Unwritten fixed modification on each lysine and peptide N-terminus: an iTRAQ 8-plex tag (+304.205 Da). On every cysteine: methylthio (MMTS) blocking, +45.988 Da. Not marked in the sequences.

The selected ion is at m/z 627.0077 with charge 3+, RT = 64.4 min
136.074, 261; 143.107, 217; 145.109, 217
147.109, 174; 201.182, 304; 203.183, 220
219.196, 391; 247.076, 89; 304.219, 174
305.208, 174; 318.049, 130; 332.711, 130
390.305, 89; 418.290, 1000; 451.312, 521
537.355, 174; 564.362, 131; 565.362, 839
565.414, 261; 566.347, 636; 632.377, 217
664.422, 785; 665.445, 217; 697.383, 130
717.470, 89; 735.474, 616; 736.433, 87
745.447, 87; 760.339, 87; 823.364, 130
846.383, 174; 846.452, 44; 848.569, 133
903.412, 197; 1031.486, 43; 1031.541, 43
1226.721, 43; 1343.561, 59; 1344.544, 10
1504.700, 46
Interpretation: LFVALQGCMDK
Estimated confidence: 99%
Modifications: only the fixed ones; Elemental formula: C69[13C]14H139N19[15N]2O21S3; Calculated monoisotopic mass: 1878.0027 Da; Bonds covered: 10 of 10; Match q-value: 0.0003; Organism: Homo sapiens; Measured neutral mass: 1878.001 Da; Residues whose order the peaks leave open: none
Peaks accounted for:
136.074, 261 ?; 143.107, 217 ?; 145.109, 217 ?
147.109, 174 ?; 201.182, 304 ?; 203.183, 220 ?
219.196, 391 ?; 247.076, 89 MD internal; 304.219, 174 ?
305.208, 174 ?; 318.049, 130 ?; 332.711, 130 ?
390.305, 89 a1; 418.290, 1000 b1; 451.312, 521 y1
537.355, 174 ?; 564.362, 131 ?; 565.362, 839 b2
565.414, 261 ?; 566.347, 636 y2; 632.377, 217 ?
664.422, 785 b3; 665.445, 217 ?; 697.383, 130 y3
717.470, 89 b4-H2O; 735.474, 616 b4; 736.433, 87 ?
745.447, 87 ?; 760.339, 87 ?; 823.364, 130 ?
846.383, 174 y4; 846.452, 44 ?; 848.569, 133 b5
903.412, 197 y5; 1031.486, 43 ?; 1031.541, 43 ?
1226.721, 43 ?; 1343.561, 59 ?; 1344.544, 10 ?
1504.700, 46 ?

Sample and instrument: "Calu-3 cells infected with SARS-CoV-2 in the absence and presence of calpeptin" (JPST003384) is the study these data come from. The sample material stems from Homo sapiens. Sample conditions: strain: Calu-3; material: cells. The peptides come from proteins digested with trypsin. The experiment used TripleTOF 5600 as its mass spectrometer.